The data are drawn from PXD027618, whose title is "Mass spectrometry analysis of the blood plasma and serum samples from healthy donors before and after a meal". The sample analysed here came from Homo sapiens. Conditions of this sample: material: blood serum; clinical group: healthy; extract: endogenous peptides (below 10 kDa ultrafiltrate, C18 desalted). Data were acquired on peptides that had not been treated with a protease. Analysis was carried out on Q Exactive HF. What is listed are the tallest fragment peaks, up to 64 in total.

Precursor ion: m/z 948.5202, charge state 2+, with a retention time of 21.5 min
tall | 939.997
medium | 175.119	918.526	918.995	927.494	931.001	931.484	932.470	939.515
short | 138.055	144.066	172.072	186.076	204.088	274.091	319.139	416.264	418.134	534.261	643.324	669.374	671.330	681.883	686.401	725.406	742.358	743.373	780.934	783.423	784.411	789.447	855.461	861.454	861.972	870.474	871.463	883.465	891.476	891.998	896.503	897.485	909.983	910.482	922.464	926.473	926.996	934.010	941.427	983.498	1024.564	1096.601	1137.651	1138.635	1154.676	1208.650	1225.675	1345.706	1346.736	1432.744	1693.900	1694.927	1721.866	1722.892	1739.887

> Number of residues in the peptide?
16 amino acid residues.

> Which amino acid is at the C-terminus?
Arginine (R).

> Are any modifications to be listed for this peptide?
Modifications to report: none.

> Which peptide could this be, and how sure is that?
NGFKSHALQLNNRQIR (0.99)

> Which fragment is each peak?
172.072 [b2], 175.119 [y1], 319.139 [b3], 416.264 [y3], 534.261 [b5], 669.374 [y5-NH3], 671.330 [b6], 681.883 [y11²⁺], 686.401 [y5], 725.406 [y12²⁺], 742.358 [b7], 780.934 [y13-NH3²⁺], 783.423 [y6-NH3], 789.447 [y13²⁺], 855.461 [b8], 861.454 [b15²⁺], 896.503 [y7-NH3], 939.515 [precursor-H2O²⁺], 939.997 [precursor-NH3²⁺], 983.498 [b9], 1024.564 [y8-NH3], 1096.601 [b10], 1137.651 [y9-NH3], 1154.676 [y9]

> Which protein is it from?
Complement C4-A (C4A, P0C0L4), residues 1337 to 1352; number of other genes with the same peptide: 1.